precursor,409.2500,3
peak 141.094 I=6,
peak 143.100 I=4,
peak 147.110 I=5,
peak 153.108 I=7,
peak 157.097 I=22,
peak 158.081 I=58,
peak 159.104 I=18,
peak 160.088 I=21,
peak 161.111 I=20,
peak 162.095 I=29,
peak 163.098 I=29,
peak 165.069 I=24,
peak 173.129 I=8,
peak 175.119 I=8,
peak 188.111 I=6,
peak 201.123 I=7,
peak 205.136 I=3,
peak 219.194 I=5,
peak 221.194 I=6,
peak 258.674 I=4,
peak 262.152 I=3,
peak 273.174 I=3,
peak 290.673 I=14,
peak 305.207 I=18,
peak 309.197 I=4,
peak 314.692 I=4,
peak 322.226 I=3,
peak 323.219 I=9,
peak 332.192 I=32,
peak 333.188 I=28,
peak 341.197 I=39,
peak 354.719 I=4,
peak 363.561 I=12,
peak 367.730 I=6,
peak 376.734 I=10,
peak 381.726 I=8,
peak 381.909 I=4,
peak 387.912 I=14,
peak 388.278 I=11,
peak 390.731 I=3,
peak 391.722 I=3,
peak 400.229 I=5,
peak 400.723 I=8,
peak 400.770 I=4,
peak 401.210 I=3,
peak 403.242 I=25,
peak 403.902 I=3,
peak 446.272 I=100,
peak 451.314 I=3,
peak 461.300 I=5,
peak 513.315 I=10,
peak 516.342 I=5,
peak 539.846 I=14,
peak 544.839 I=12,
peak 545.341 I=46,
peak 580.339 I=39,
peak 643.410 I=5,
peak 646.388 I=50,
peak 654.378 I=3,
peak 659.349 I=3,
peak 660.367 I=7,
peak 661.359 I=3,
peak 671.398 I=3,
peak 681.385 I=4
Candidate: M(+15.99)K(+304.21)TVLASR
P(correct): 99%
Other candidates: n/a
PTMs: oxidation on M1 and an iTRAQ 8-plex tag on K2; Formula: C45[13C]7H96N15[15N]O15S; Calculated mass: 1224.7167 Da; Precursor error: +9.3 ppm; Intensity explained: 52%; Bonds covered: 7 of 7; Source protein: Uncharacterized protein (PTTT1_LOCUS47332, A0A8J9SHU0); Protein positions: 1-8; Organism: Phaeodactylum tricornutum; Precursor neutral mass: 1224.728 Da; Residues whose order the peaks leave open: none
Marked peaks: y4 = 446.272, y6 = 646.388, y5 = 545.341, b2 = 580.339, b3 2+ = 341.197, b3-H2O 2+ = 332.192, y3 = 333.188, parent-H2O 3+ = 403.242, parent-CH4SO 3+ = 387.912, b2 2+ = 290.673, y7 2+ = 539.846, b4-H2O 2+ = 381.726, internal TV-CO = 173.129, y1 = 175.119, internal TV = 201.123, b2-CH4SO = 516.342, b3 = 681.385, y6-H2O 2+ = 314.692, b4 2+ = 390.731, y2 = 262.152, y5 2+ = 273.174

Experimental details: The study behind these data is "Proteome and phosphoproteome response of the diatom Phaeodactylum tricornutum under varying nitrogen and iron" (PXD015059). Biological source: Phaeodactylum tricornutum. Recorded for this sample: material: cells. Peptides were produced with trypsin as the protease. Analysis was carried out on LTQ Orbitrap Velos.